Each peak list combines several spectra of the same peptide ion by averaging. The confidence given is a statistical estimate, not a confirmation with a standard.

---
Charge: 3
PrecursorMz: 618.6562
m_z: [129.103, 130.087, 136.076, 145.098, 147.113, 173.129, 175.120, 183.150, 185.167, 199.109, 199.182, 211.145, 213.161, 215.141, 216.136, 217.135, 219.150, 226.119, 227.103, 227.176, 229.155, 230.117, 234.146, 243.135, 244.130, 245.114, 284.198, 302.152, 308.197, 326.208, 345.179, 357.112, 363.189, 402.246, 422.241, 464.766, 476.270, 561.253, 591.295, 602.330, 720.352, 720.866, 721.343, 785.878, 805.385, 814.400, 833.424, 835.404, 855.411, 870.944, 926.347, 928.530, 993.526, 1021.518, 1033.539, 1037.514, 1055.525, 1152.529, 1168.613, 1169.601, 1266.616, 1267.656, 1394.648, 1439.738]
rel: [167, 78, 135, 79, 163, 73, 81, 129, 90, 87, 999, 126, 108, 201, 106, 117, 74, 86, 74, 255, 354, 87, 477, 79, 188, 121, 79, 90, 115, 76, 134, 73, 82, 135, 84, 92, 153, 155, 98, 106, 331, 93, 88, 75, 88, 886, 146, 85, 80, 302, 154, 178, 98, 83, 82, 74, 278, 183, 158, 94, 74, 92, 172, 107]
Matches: {"ILGMGDVLSLIEDIESK with a sodium ion in place of a proton (+21.982 Da) (unlocalised)": "99%"}
Species: Escherichia coli
Annotation: {"y1 +K": 147.113, "y2 +S": 234.146, "y3 +E": 363.189, "y4 +I": 476.270, "y5 +D": 591.295, "y6 +E": 720.352, "y7 +I": 833.424, "y9 +SL": 1033.539, "y13": 1439.738, "y14++ +M": 785.878, "y15++ +G": 814.400, "y16++ +L": 870.944, "b2 +IL": 227.176, "b3 +G": 284.198, "b10": 1021.518, "y1-H2O": 129.103, "y1-NH3": 130.087, "y2-H2O": 216.136, "y3-H2O": 345.179, "y8-H2O++": 464.766, "y15-H2O++": 805.385, "a2": 199.182, "int VL-CO": 185.167, "int VL": 213.161, "int IE-CO": 215.141, "int IE": 243.135, "int LGM": 302.152, "y6 13C": 721.343}

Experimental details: In terms of species, the sample is from Escherichia coli. Fragmentation technique: HCD.